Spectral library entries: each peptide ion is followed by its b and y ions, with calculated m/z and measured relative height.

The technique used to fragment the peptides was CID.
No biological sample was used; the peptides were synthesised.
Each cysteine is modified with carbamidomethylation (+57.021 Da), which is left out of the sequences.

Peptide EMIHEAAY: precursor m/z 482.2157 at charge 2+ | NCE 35
182.081=999 [y1]
253.118=290 [y2]
261.090=16 [b2]
356.160=16 [b6++]
374.174=16 [b3]
391.679=113 [b7++]
453.198=16 [y4]
590.257=64 [y5]
703.341=64 [y6]
711.313=113 [b6]
782.350=612 [b7]
834.381=97 [y7]

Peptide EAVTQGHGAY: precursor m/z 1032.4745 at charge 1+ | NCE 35
447.199=180 [y4]
504.220=190 [y5]
529.262=20 [b5]
586.283=20 [b6]
632.279=50 [y6]
723.342=460 [b7]
733.326=380 [y7]
780.363=350 [b8]
832.395=120 [y8]
851.401=999 [b9]
903.432=80 [y9]

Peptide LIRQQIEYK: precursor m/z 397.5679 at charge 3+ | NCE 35
227.175=70 [b2]
256.171=20 [b4++]
310.176=110 [y2]
320.200=40 [b5++]
376.742=70 [b6++]
383.277=10 [b3]
439.219=100 [y3]
441.264=60 [b7++]
482.764=999 [y7++]
511.335=20 [b4]
522.795=20 [b8++]
539.306=390 [y8++]
552.303=70 [y4]
639.394=40 [b5]

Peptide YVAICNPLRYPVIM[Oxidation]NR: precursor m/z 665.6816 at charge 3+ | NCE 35
263.139=60 [b2]
324.679=30 [y5++]
334.176=40 [b3]
373.205=30 [y6++]
436.197=10 [y3]
447.260=20 [b4]
532.787=20 [y8++]
544.289=40 [b9++]
549.281=30 [y4]
589.329=20 [y9++]
607.291=10 [b5]
625.821=60 [b10++]
637.856=90 [y10++]
648.350=100 [y5]
694.877=30 [y11++]
721.334=10 [b6]
723.882=20 [b12++]
745.403=70 [y6]
774.892=240 [y12++]
831.434=130 [y13++]
866.953=999 [y14++]
908.466=20 [y7]
916.487=20 [y15++]
1087.572=10 [b9]

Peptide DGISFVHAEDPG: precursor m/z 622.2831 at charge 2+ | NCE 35
286.140=90 [b3]
288.119=190 [y3]
362.667=40 [y7++]
373.172=30 [b4]
417.162=20 [y4]
436.201=10 [y8++]
478.727=10 [b9++]
479.717=60 [y9++]
488.199=40 [y5]
520.240=50 [b5]
536.259=100 [y10++]
564.770=50 [y11++]
584.767=350 [b11++]
724.326=140 [y7]
756.367=50 [b7]
827.405=40 [b8]
871.394=140 [y8]
956.447=450 [b9]
958.427=490 [y9]
1071.510=999 [y10]

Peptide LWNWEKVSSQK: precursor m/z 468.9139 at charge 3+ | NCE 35
300.171=110 [b2]
338.703=10 [y6++]
362.203=10 [y3]
449.235=60 [y4]
496.264=70 [y8++]
548.304=30 [y5]
553.285=999 [y9++]
629.814=10 [b10++]
646.325=370 [y10++]
676.399=10 [y6]
729.336=10 [b5]
805.441=10 [y7]

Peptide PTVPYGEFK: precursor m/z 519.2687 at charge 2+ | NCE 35
199.108=110 [b2]
294.181=90 [y2]
298.176=80 [b3]
370.684=30 [y6++]
420.219=40 [y7++]
480.245=20 [y4]
643.309=30 [y5]
740.361=999 [y6]
744.356=80 [b7]
839.430=290 [y7]
891.425=10 [b8]
940.477=90 [y8]

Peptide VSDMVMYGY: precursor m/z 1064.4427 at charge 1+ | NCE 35
402.166=30 [y3]
433.175=100 [b4]
532.244=150 [b5]
533.206=140 [y4]
632.275=50 [y5]
663.284=360 [b6]
763.315=30 [y6]
826.347=999 [b7]
878.342=20 [y7]
883.369=609 [b8]
965.374=10 [y8]

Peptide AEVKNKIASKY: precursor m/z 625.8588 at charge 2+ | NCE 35
182.081=20 [y1]
201.087=40 [b2]
300.155=20 [b3]
310.176=80 [y2]
397.208=90 [y3]
412.237=20 [y7++]
427.758=30 [b8++]
428.250=20 [b4]
468.245=100 [y4]
471.274=20 [b9++]
476.285=60 [y8++]
525.819=500 [y9++]
535.322=999 [b10++]
542.293=40 [b5]
581.329=100 [y5]
590.340=30 [y10++]
670.388=30 [b6]
709.424=40 [y6]
783.472=110 [b7]
823.467=170 [y7]
854.509=110 [b8]
941.541=70 [b9]
951.562=80 [y8]
1050.631=30 [y9]